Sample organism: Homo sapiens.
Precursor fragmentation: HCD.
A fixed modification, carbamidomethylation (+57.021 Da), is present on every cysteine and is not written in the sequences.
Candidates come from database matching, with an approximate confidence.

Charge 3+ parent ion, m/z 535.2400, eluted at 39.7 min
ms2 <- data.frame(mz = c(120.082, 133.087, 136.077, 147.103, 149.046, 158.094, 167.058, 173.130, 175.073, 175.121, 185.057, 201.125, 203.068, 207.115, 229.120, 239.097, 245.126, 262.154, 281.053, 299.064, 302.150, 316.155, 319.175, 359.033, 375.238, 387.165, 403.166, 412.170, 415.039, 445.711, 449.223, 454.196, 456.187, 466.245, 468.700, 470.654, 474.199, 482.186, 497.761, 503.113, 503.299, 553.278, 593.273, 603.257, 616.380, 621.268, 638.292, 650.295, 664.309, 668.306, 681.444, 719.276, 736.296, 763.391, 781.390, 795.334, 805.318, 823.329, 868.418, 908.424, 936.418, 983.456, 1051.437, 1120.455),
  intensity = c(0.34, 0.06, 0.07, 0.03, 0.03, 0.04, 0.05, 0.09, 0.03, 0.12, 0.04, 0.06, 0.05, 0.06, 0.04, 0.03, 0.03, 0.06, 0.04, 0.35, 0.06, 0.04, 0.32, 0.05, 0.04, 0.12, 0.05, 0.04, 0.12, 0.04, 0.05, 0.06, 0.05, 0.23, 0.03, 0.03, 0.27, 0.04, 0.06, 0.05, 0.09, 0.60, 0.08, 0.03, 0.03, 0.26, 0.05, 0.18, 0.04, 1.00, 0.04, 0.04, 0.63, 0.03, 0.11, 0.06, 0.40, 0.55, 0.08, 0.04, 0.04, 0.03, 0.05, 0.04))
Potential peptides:
1. RDDSFDSLDSFGSR, 99%
Modifications: none; Elemental formula: C66H98N20O27; Theoretical neutral mass: 1602.6910 Da; Protein match: LIM and calponin homology domains-containing protein 1 (LIMCH1, Q9UPQ0); Precursor neutral mass: 1602.698 Da; Order not fixed by the main ion series: R1-D3
Annotation: 668.306 = y6, 736.296 = b6, 553.278 = y5, 823.329 = b7, 805.318 = b7-H2O, 120.082 = Imm-F, 319.175 = y3, 474.199 = b4, 621.268 = b5, 466.245 = y4, 650.295 = y6-H2O, 175.121 = y1, 387.165 = b3, 781.390 = y7, 173.130 = internal-SL-CO, 868.418 = y8, 593.273 = a5, 262.154 = y2, 201.125 = internal-SL, 302.150 = y3-NH3, 795.334 = a7, 1051.437 = b9, 203.068 = internal-DS, 449.223 = y4-NH3, 456.187 = b4-H2O, 403.166 = b7-H2O²⁺, 229.120 = internal-LD, 936.418 = b8, 158.094 = y1-NH3, 1120.455 = b10-H2O, 316.155 = internal-DSL, 908.424 = a8, 412.170 = b7²⁺, 719.276 = b6-NH3, 185.057 = internal-DS-H2O, 983.456 = y9, 603.257 = b5-H2O, 175.073 = internal-DS-CO, 245.126 = y2-NH3